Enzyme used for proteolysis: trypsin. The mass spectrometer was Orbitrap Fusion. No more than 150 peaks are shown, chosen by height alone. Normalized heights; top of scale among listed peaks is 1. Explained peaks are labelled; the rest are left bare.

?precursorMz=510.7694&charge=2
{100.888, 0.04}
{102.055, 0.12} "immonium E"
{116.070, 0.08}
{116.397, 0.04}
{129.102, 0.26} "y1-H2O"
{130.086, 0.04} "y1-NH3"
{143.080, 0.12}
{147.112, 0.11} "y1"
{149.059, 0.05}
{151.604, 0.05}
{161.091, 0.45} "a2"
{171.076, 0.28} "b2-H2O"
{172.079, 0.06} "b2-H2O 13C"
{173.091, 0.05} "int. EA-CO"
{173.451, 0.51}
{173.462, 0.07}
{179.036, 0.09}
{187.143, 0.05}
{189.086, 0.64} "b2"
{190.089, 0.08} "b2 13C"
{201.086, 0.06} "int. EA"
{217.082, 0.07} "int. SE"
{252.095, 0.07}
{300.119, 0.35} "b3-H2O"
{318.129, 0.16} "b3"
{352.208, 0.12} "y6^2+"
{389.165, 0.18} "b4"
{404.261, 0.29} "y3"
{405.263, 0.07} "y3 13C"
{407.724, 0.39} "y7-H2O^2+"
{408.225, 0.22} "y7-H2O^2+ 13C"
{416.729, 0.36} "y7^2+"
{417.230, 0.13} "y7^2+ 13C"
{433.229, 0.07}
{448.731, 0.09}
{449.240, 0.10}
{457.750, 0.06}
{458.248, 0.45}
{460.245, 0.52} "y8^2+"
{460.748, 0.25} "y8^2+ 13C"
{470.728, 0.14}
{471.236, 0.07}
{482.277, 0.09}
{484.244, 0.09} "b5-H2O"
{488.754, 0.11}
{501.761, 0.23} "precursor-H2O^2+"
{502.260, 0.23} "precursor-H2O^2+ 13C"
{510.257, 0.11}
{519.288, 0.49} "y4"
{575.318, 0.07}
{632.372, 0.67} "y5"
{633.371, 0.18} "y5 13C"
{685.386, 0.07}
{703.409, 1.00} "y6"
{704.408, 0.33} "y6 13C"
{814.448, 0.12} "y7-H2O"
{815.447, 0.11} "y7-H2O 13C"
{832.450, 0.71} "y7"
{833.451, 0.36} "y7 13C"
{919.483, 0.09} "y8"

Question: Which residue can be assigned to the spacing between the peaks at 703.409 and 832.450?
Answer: The residue matching the gap of 129.041 is glutamate (E), residue mass 129.043.

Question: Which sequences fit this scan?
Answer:
#1 TSEAIDRTK, high, 99%

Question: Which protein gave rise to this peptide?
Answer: Uridylate kinase (pyrH, A0A3E2VGH9, Enterocloster citroniae), residues 59 to 67; it is shared, with other genes numbering 2.

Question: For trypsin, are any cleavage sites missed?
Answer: After R7; 1 in total.

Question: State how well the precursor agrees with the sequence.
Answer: By calculation the m/z is 510.7696, which means an error of -0.5 ppm.

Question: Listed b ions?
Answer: b2, b3 and b4.